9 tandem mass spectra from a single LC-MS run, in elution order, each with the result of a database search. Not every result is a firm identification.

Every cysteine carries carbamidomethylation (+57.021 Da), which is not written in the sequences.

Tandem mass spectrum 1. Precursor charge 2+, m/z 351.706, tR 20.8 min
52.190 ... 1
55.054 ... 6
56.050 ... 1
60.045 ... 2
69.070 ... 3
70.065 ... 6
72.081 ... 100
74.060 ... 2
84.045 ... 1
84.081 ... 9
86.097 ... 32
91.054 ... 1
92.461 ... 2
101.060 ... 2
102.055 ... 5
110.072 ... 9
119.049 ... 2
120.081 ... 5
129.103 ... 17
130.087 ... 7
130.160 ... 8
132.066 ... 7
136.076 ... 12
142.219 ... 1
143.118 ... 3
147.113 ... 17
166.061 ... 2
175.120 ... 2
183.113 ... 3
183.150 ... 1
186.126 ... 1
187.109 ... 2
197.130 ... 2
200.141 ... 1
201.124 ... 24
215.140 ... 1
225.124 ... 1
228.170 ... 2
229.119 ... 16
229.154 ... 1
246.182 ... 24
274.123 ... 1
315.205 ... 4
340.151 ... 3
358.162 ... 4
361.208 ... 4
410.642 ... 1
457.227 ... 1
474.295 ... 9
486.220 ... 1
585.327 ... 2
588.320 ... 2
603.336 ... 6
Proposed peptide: unknown
Measured neutral mass: 701.397 Da

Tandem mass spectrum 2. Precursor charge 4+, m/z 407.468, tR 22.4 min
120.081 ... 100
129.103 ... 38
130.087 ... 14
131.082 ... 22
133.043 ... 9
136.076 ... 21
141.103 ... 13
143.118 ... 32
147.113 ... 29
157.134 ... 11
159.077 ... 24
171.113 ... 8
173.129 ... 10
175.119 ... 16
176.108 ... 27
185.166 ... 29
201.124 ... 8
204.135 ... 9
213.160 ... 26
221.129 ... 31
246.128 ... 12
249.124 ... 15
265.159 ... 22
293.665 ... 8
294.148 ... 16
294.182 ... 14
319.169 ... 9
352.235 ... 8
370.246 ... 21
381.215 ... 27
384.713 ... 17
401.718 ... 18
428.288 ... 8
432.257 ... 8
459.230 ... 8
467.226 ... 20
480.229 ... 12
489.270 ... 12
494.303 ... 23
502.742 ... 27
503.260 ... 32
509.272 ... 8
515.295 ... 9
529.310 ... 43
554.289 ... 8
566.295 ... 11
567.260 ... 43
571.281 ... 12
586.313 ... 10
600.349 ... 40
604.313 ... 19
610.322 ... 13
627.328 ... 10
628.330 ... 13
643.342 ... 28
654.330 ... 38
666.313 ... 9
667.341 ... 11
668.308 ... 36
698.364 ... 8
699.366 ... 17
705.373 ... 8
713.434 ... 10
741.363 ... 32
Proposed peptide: no peptide assigned
Measured neutral mass: 1625.843 Da

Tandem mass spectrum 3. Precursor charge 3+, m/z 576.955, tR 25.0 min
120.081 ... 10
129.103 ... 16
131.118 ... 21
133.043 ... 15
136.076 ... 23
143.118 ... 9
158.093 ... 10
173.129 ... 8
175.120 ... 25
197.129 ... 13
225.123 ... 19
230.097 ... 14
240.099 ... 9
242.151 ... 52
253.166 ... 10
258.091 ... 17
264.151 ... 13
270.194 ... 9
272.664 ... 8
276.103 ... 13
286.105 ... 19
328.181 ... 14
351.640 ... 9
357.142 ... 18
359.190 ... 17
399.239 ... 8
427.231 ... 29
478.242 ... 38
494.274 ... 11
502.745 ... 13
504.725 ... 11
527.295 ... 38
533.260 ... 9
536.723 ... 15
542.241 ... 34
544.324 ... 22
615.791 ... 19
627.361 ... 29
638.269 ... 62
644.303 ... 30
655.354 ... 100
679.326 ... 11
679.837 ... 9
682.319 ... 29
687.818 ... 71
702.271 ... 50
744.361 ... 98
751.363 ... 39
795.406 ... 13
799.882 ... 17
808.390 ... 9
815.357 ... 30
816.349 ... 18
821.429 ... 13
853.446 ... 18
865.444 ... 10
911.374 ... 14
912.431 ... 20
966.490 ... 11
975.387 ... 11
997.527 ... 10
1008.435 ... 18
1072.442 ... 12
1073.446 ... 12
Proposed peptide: IQISGPEGSEEAARER (90%)
Formula: C70H117N23O28 | Theoretical neutral mass: 1727.8438 Da | Explained intensity: 26% | Backbone bonds with an ion: 7 of 15 | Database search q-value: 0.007 | Measured neutral mass: 1727.843 Da
Explained peaks:
158.093	y1-NH3
175.120	y1
225.123	b2-NH3
242.151	b2
502.745	y9++
615.791	y11++
644.303	y12++
687.818	y13++
744.361	y14++
799.882	y15-NH3++
808.390	y15++
Probably mixed in: LREQQPCLCGYM(+15.99)R [z=3] - b2 270.194, b3 399.239, b4 527.295, y4 542.241, b5 655.354, y5 702.271, y6 815.357, y7 975.387, y8 1072.442

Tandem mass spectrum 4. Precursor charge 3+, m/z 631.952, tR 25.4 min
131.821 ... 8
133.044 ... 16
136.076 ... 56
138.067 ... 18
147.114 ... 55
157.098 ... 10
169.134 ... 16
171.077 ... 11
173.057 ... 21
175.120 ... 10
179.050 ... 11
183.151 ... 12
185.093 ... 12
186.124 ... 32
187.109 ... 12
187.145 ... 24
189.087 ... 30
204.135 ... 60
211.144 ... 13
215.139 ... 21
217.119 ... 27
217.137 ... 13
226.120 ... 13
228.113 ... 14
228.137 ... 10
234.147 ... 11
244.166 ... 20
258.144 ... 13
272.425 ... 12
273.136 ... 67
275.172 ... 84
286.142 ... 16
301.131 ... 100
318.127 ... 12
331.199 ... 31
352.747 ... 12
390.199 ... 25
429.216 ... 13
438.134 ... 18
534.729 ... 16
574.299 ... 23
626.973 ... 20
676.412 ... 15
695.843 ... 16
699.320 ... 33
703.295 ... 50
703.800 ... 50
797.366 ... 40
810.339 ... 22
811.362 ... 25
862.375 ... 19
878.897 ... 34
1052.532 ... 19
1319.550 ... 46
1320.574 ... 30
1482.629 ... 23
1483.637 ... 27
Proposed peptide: HYYTRYDYENVDAGK (99%)
Formula: C85H116N22O28 | Theoretical neutral mass: 1892.8329 Da | Explained intensity: 49% | Backbone bonds with an ion: 7 of 14 | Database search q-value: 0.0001 | Measured neutral mass: 1892.834 Da
Explained peaks:
136.076	imm Y
147.114	y1
186.124	y2-H2O
187.109	y2-NH3
204.135	y2
258.144	y3-NH3
273.136	a2
275.172	y3
286.142	int VDA
301.131	b2
390.199	y4
703.295	b10++
703.800	b10++ 13C
797.366	y13++
810.339	b12++
878.897	y14++

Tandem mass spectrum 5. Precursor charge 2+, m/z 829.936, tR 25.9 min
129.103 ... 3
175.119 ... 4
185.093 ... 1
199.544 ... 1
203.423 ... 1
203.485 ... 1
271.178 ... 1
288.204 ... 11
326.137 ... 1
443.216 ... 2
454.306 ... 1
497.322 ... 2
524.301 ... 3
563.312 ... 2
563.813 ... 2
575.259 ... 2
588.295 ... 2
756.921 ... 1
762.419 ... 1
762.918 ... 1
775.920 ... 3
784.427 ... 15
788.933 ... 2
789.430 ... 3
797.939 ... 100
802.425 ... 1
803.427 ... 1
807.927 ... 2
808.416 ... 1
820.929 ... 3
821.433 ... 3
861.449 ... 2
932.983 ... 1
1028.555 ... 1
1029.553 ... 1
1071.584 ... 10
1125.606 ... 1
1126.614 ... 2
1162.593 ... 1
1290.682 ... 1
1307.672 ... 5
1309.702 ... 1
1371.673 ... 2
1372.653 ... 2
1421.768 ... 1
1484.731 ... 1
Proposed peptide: M(+15.99)GNLRPLTGTQGEIR (90%)
Formula: C68H119N23O23S | Theoretical neutral mass: 1657.8570 Da | Explained intensity: 67% | Backbone bonds with an ion: 4 of 14 | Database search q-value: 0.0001 | Measured neutral mass: 1657.857 Da
Explained peaks:
175.119	y1
271.178	y2-NH3
288.204	y2
588.295	b5
797.939	precursor-CH4SO++
820.929	precursor-H2O++
821.433	precursor-NH3++
861.449	y8
1071.584	y10
1307.672	b13-CH4SO
1371.673	b13

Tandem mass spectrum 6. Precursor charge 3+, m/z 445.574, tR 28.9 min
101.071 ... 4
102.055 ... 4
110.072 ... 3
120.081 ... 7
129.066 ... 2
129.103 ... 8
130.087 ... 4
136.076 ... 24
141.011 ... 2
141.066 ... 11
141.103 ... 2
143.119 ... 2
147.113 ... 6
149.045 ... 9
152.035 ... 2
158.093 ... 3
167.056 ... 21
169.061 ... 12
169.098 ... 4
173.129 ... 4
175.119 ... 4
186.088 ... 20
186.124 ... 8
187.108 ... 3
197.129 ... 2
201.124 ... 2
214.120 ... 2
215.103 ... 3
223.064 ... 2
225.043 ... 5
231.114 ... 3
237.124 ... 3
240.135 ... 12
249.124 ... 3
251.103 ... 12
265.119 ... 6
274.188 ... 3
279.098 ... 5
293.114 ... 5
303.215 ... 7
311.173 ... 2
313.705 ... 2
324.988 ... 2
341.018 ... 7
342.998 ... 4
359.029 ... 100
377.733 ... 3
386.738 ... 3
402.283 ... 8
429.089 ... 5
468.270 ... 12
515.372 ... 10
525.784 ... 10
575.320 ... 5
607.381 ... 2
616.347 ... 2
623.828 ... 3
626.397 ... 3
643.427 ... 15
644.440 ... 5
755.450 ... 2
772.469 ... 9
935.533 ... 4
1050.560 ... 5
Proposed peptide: ANVDYEQIVRK (99%)
Formula: C58H95N17O19 | Theoretical neutral mass: 1333.6990 Da | Explained intensity: 39% | Backbone bonds with an ion: 9 of 10 | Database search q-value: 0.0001 | Measured neutral mass: 1333.700 Da
Explained peaks:
101.071	imm Q
102.055	imm E
129.103	y1-H2O
130.087	y1-NH3
136.076	imm Y
147.113	y1
158.093	a2
169.061	b2-NH3
186.088	b2
303.215	y2
313.705	y5-NH3++
377.733	y6-H2O++
386.738	y6++
402.283	y3
468.270	y7++
515.372	y4
525.784	y8++
575.320	y9++
623.828	y10-NH3++
626.397	y5-NH3
643.427	y5
755.450	y6-NH3
772.469	y6
935.533	y7
1050.560	y8

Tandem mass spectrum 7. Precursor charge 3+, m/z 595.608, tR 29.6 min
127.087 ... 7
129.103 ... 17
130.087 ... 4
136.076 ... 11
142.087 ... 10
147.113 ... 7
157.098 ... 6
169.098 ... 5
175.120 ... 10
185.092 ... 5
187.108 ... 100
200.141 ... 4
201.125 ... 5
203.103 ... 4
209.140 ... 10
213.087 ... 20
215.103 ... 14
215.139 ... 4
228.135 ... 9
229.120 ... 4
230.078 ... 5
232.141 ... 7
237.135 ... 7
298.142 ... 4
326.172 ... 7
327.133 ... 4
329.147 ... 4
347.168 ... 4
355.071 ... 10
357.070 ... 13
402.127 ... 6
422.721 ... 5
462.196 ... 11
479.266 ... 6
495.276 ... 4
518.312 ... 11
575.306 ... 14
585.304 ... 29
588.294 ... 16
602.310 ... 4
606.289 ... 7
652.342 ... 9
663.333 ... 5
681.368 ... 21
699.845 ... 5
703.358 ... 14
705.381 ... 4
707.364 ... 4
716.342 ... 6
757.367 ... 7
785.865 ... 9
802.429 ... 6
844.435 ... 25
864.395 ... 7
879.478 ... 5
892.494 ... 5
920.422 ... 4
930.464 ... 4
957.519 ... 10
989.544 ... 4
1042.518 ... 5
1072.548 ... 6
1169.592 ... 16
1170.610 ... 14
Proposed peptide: DVGDNDPDIYYTNRK (99%)
Formula: C76H113N21O29 | Theoretical neutral mass: 1783.8013 Da | Explained intensity: 57% | Backbone bonds with an ion: 9 of 14 | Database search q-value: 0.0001 | Measured neutral mass: 1783.802 Da
Explained peaks:
129.103	y1-H2O
130.087	y1-NH3
136.076	imm Y
147.113	y1
157.098	int VG
185.092	int DP-CO
187.108	a2
201.125	int DI-CO
213.087	int DP
215.103	b2
229.120	int DI
230.078	int DN
326.172	int PDI
327.133	int NDP
402.127	int GDND
422.721	y6++
479.266	y7++
518.312	y4
585.304	y9++
681.368	y5
699.845	y11++
785.865	y13++
844.435	y6
957.519	y7
1072.548	y8
1169.592	y9

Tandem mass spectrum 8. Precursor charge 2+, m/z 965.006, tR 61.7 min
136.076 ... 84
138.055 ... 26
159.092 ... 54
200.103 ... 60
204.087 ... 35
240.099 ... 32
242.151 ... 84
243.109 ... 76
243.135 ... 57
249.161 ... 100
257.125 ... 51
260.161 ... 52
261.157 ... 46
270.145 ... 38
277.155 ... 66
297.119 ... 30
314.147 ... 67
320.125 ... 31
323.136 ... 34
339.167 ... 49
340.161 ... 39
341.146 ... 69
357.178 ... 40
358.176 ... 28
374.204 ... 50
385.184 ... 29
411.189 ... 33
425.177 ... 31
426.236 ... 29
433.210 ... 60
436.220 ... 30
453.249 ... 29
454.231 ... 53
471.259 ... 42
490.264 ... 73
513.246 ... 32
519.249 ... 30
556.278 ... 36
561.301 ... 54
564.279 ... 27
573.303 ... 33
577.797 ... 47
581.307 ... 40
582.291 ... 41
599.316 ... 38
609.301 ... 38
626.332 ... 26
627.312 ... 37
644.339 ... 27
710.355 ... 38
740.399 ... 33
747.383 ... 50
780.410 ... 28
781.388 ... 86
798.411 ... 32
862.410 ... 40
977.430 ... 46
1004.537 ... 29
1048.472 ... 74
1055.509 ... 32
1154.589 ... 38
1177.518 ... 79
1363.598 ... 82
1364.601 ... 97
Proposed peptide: LSYNRFSGKIFPQPM(+15.99)K (35%)
Measured neutral mass: 1927.997 Da
Explained peaks:
136.076	imm Y
454.231	b8-H2O++
519.249	y4
781.388	b6
Probably mixed in: IYSSLWEADDWATQGGK [z=2] - y3 261.157, b2 277.155, y5 490.264, y6 561.301, y7 747.383, y8 862.410, y9 977.430, y10 1048.472, y11 1177.518, y12 1363.598

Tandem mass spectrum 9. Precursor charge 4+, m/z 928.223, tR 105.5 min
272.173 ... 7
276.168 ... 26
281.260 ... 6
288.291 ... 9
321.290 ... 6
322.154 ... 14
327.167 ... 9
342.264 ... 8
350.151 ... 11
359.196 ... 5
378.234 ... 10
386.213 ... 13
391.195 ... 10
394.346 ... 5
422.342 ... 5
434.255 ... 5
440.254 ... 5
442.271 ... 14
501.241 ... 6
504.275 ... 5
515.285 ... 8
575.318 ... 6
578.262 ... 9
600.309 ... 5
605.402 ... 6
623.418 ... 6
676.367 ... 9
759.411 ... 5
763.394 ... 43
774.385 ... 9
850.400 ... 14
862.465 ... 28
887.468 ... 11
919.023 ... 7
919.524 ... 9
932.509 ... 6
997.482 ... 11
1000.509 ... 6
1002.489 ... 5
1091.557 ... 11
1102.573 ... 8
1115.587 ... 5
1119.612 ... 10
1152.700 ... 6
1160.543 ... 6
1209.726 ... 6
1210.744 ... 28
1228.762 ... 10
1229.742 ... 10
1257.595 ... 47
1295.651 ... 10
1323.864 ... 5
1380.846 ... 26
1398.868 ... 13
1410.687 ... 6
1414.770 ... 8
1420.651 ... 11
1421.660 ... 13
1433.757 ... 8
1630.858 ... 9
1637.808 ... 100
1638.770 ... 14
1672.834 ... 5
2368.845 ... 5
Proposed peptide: WYIDPVIGFLTSTNSALLANIYPYFSYVDNPR (90%)
Formula: C177H253N39O49 | Theoretical neutral mass: 3708.8504 Da | Explained intensity: 26% | Backbone bonds with an ion: 14 of 31 | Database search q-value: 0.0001 | Measured neutral mass: 3708.863 Da
Explained peaks:
272.173	y2
322.154	a2
350.151	b2
386.213	y3
501.241	y4
578.262	b4
600.309	y5
774.385	b6
850.400	y7
887.468	b7
997.482	y8
1091.557	b9
1160.543	y9
1257.595	y10
1420.651	y11
1421.660	y11 13C

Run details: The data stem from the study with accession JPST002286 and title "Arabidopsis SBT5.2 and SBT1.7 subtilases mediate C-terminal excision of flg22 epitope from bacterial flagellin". The study sought Arabidopsis apoplastic proteases that cleave bacterial flagellin at the C-terminus of the flg22 epitope. Proteins secreted into submerged culture medium were separated by native two-dimensional electrophoresis, active gel pieces were found with a fluorescence-quenching substrate and identified by in-gel digestion proteomics. Flagellin digests made with medium from wild-type and subtilase mutant plants were compared, and the leaf apoplast proteome was compared with the submerged culture medium proteome. Recorded for this sample: organism: Arabidopsis thaliana; strain: Columbia; material: submerged culture medium; genotype: wild type; medium: B5 liquid medium with 1% sucrose; extract: Lys-C/trypsin digest. The protease used was trypsin. Fragmentation by HCD; spectra measured on Q Exactive.